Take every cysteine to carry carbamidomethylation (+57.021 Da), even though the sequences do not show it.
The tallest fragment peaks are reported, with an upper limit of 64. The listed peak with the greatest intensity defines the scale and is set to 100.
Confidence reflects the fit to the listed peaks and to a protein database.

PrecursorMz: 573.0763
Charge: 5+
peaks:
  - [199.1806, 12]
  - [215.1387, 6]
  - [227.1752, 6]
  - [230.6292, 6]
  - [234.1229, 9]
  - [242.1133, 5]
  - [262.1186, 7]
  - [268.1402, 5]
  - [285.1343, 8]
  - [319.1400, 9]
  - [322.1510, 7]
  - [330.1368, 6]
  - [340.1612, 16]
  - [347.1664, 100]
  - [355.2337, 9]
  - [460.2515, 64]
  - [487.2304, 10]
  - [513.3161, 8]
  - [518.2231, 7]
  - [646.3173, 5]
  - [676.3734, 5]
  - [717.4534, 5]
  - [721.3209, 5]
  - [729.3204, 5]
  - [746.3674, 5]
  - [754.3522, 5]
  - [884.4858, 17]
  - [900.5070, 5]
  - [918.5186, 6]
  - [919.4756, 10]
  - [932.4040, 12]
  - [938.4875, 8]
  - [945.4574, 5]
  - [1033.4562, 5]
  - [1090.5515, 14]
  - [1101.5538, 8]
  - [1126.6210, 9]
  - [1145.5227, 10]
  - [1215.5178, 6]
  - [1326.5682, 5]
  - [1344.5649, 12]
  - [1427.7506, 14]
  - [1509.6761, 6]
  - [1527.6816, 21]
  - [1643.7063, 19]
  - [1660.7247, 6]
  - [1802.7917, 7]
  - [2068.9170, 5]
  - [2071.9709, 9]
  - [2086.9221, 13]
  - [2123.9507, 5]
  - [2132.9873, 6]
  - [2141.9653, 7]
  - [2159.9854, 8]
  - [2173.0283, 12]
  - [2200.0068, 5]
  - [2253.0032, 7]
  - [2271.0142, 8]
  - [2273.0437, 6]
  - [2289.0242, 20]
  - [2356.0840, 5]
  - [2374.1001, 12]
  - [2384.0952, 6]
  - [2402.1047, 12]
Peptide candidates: {"TTHFTTTCQHELADKPGSFELLGDR": 0.99}
Mods: only the fixed ones
Elemental formula: C123H189N35O42S
Explained intensity: 58%
Source protein: Protein OSCP1 (NEMVEDRAFT_v1g129196, A7SRX4)
Measured neutral mass: 2860.345 Da
Interpreted peaks:
199.18	LL-CO internal
227.18	LL internal
230.63	y4 2+
242.11	PGS internal
285.13	HF internal
322.15	b3-H2O
330.14	y3-NH3
340.16	b3
347.17	y3
460.25	y4
487.23	b4
518.22	PGSFE internal
729.32	b12 2+
1090.55	y10
1215.52	b10
1344.56	b11
1643.71	b14
2071.97	y18
2141.97	b19-H2O
2159.99	b19
2173.03	y19
2271.01	b20-H2O
2289.02	b20
2374.10	a21
2384.10	b21-H2O
2402.10	b21

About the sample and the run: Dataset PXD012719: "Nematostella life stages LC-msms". The analysed material came from Nematostella vectensis. The protease here was trypsin. The data come from Q Exactive. Note that fragments of known charge are reported as if singly charged.